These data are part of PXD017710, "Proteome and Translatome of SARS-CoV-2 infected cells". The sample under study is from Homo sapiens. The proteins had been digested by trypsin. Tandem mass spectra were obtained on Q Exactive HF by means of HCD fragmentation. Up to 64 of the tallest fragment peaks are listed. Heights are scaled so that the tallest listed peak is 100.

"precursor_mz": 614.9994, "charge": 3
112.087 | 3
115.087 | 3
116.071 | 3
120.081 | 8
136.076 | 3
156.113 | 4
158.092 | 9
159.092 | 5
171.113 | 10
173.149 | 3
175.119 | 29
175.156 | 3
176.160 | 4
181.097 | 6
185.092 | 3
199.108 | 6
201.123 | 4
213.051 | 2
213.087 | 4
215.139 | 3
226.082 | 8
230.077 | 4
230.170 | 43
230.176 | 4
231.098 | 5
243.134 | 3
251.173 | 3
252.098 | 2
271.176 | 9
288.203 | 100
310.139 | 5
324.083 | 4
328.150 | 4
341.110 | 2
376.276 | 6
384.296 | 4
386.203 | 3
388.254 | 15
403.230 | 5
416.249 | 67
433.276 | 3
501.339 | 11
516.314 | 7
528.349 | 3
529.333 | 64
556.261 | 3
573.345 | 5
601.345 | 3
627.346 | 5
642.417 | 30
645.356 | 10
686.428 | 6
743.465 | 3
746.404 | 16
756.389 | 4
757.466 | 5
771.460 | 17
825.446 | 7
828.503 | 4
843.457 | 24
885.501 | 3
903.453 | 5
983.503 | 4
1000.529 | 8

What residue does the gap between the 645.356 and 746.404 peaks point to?
The step is 101.048; threonine (T) has residue mass 101.048 and matches it.

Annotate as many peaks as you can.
{"175.119": "y1 +R", "288.203": "y2 +L", "403.230": "y3 +D", "516.314": "y4 +L", "645.356": "y5 +E", "746.404": "y6 +T", "843.457": "y7 +P", "416.249": "b1 +(+229.16)-W", "529.333": "b2 +I", "642.417": "b3 +L", "771.460": "b4 +E", "885.501": "b5 +N", "1000.529": "b6 +D", "158.092": "y1-NH3", "271.176": "y2-NH3", "386.203": "y3-NH3", "627.346": "y5-H2O", "825.446": "y7-H2O", "983.503": "b6-NH3", "388.254": "a1", "501.339": "a2", "743.465": "a4", "171.113": "internal PT-CO", "181.097": "internal PT-H2O", "185.092": "internal DP-CO", "199.108": "internal PT", "213.087": "internal DP", "215.139": "internal LE-CO", "230.077": "internal ND", "231.098": "internal TE", "243.134": "internal LE", "310.139": "internal PTE-H2O", "328.150": "internal PTE", "556.261": "internal PTELD", "112.087": "imm(R-NH3)", "159.092": "imm(W)", "230.170": "whole tag"}

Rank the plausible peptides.
(+229.16)-WILENDPTELDLR 99%